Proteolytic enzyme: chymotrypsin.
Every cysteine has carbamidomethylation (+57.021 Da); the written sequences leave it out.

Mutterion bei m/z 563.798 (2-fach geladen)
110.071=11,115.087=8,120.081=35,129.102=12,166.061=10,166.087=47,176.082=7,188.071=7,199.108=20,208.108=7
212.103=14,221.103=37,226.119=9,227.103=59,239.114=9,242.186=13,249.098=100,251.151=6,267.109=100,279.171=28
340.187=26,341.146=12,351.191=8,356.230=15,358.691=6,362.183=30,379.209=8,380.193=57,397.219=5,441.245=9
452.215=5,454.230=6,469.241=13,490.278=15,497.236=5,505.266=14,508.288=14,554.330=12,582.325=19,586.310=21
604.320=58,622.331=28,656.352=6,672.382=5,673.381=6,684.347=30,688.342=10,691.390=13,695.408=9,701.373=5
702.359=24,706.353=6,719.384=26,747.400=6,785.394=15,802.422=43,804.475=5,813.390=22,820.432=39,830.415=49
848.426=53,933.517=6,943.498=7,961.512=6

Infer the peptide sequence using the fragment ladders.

The precursor m/z of 563.798 at charge 2+ translates to a neutral mass of 1125.581 Da.

y series, reading in from the C-terminus, initial value water plus a proton (19.018):
y1 166.087: +147.069 = F
y2 279.171: +113.084 = L/I
y4 505.266: +226.095 = possibly E + P (order not shown)
y6 747.400: +242.134 = possibly E + L/I, or K + N (order not shown)
Gap from the last y ion to MH+: 379.19 = an open gap

Starting from a proton (1.007), the b series reads from the N-terminus:
b2 267.109: +266.102 = possibly E + H (order not shown)
b3 380.193: +113.084 = L/I
b4 508.288: +128.095 = K
b5 622.331: +114.043 = N
b6 719.384: +97.053 = P
b7 848.426: +129.042 = E
b8 961.512: +113.086 = L/I
Difference between MH+ less water and the last b ion: 147.07 = F

That gives (266.102 Da)LKNPELF; these steps do not settle the rest. Each L may be isoleucine.

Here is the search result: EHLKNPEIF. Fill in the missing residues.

266.102 Da is EH, whose residues add up to 266.102.
Whole peptide: calculated 1125.582 Da, measured 1125.581.

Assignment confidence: 0.99
Explained peaks:
110.071,H immonium
120.081,F immonium
166.087,y1
199.108,int PE-CO
212.103,int NP
227.103,int PE
239.114,a2
242.186,int LK
249.098,b2-H2O
251.151,int HL
267.109,b2
279.171,y2
340.187,int PEI
341.146,int NPE
351.191,b6-H2O^2
356.230,int LKN
362.183,b3-H2O
380.193,b3
454.230,int NPEI
469.241,int KNPE
490.278,b4-H2O
505.266,y4
508.288,b4
604.320,b5-H2O
622.331,b5
691.390,a6
701.373,b6-H2O
702.359,b6-NH3
719.384,b6
747.400,y6
820.432,a7
830.415,b7-H2O
848.426,b7
933.517,a8
943.498,b8-H2O
961.512,b8